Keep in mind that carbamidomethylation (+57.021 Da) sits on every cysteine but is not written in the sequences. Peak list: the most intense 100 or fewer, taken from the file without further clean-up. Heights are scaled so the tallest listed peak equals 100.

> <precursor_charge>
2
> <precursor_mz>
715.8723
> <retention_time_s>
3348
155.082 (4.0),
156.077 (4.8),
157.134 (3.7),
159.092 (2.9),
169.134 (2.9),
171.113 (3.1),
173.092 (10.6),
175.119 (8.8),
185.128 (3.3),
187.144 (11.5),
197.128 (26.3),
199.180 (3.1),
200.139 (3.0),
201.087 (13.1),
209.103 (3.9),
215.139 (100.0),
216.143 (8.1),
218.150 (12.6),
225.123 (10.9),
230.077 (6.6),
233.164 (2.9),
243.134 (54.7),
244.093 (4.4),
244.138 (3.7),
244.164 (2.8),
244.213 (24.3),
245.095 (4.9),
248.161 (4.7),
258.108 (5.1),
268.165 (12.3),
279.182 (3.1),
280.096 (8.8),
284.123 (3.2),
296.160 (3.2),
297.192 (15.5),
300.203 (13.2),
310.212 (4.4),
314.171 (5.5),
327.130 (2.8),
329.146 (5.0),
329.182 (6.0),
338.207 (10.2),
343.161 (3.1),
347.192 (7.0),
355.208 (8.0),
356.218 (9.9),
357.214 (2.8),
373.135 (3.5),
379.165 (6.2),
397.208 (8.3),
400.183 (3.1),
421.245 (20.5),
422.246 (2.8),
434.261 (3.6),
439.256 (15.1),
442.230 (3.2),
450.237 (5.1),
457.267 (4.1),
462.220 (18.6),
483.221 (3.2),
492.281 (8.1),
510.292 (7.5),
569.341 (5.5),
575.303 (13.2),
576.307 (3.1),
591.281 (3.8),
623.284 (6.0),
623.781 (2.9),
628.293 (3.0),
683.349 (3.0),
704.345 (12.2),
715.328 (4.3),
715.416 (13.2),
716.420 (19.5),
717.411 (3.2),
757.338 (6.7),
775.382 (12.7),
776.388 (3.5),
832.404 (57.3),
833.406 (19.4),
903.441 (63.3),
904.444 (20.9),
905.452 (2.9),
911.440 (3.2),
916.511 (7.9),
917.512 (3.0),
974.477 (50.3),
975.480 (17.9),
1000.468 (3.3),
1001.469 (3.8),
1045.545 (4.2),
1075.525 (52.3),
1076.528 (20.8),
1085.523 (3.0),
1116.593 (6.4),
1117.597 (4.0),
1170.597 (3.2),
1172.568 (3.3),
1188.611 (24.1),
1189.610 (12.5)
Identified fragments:
y2: 218.150
y3: 347.192
y4: 462.220
y5: 575.303
y6: 704.345
y7: 775.382
y8: 832.404
y9: 903.441
y10: 974.477
y11: 1075.525
y12: 1188.611
b2: 243.134
b3: 356.218
b4: 457.267
y2-H2O: 200.139
y3-H2O: 329.182
y12-H2O: 1170.597
b2-H2O: 225.123
b3-H2O: 338.207
b4-H2O: 439.256
b5-H2O: 510.292
a2: 215.139
int. TA-H2O: 155.082
int. TA: 173.092
int. AE: 201.087
int. GAE: 258.108
int. AEI-H2O: 296.160
int. AEI: 314.171
int. AGAE: 329.146
int. LTAA: 357.214
a2 isotope: 216.143
b2 isotope: 244.138
y5 isotope: 576.307
y7 isotope: 776.388
y8 isotope: 833.406
y9 isotope: 904.444
y9 2nd isotope: 905.452
y10 isotope: 975.480
y11 isotope: 1076.528
y12 isotope: 1189.610
Best hit: EILTAAGAEIDEAK
Probability correct: 0.99
Modifications: none | Intensity explained: 65% | Cleavages seen: 11 of 13 | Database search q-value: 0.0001 | Neutral mass: 1429.730 Da

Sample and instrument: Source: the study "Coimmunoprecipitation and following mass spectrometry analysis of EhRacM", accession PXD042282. The sample material stems from Entamoeba histolytica HM-1:IMSS. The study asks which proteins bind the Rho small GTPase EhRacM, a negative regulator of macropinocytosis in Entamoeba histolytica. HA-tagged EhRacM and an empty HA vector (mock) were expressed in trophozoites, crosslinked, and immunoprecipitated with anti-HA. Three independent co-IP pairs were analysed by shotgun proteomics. Experimental condition: strain: HM-1:IMSS; material: trophozoites; genotype: empty vector (pEhEx-HA mock); treatment: DSP crosslinking; medium: BIS medium; extract: anti-HA co-immunoprecipitation eluate. The protease used was trypsin. Instrument of acquisition: Orbitrap Fusion Lumos.